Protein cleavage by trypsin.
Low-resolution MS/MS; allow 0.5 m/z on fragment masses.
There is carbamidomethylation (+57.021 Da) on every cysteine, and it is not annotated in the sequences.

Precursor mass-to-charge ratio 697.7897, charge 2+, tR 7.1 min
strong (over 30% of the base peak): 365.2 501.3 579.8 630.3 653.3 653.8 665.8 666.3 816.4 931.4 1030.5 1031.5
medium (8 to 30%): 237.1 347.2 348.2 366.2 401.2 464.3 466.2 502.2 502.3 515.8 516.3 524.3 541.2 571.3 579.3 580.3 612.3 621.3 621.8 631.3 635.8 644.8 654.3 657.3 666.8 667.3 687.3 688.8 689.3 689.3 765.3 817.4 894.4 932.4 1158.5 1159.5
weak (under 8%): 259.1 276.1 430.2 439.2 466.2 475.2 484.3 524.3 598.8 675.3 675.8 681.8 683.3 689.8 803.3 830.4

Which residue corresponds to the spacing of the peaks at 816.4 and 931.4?
The observed gap, 115.0, agrees with the residue mass of aspartate (D), 115.0.

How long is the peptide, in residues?
Residue count: 13.

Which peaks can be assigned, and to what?
237.1 → y2
347.2 → y3-H2O
365.2 → y3
366.2 → y3 iso1
430.2 → b4
464.3 → y4
466.2 → b9²⁺
484.3 → b5-NH3
501.3 → b5
502.2 → b5 iso1
515.8 → b10²⁺
579.3 → y5
579.8 → b11²⁺
612.3 → b6-H2O
630.3 → b6
631.3 → b6 iso1
653.3 → b12²⁺
687.3 → b7
688.8 → parent-H2O²⁺
765.3 → y7
816.4 → b8
817.4 → b8 iso1
894.4 → y8
931.4 → b9
932.4 → b9 iso1
1030.5 → b10
1158.5 → b11
1159.5 → b11 iso1

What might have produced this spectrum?
KEDGAEGEDVQM(ox)A
Chance of being right: 0.99

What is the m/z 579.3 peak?
Peak m/z 579.3 -> y5: the last 5 residues (DVQMA), charge 1+.

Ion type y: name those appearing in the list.
y2, y3, y4, y5, y7 and y8.